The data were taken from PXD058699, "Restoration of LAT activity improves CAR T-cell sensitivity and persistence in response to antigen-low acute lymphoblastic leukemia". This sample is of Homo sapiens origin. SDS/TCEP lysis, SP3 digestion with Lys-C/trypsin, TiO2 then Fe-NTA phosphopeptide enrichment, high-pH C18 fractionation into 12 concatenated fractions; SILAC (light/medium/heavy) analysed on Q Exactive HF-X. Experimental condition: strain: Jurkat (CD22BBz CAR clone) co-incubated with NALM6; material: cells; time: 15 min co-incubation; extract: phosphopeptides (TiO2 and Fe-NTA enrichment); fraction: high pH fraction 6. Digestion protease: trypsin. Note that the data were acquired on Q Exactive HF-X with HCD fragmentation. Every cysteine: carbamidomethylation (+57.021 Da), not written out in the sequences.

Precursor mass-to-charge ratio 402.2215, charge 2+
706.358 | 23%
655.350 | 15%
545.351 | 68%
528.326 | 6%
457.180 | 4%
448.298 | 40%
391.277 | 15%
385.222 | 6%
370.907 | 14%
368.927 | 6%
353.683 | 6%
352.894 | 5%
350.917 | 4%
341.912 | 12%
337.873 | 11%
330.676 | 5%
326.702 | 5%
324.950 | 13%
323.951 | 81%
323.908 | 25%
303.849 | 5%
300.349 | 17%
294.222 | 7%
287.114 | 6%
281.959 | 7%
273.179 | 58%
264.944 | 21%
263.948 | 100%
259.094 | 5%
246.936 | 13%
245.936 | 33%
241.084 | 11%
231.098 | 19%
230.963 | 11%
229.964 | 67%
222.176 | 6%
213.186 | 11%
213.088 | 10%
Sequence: EEPGPLR[+6.0201]
P(correct): 0.98
Calculated mass: 802.4280 Da
Precursor mass error: +0.5 ppm
Share of listed intensity explained: 30%
Cleavages seen: 4 of 6
From protein: Endonuclease III-like protein 1 (NTHL1, P78549)
Residues: 26-32
Stretches of unproven order: L6-R7
Peak assignments:
mz,ion
231.098,a2
241.084,b2-H2O
259.094,b2
273.179,y5(2+)
294.222,y2
391.277,y3
448.298,y4
528.326,y5-NH3
545.351,y5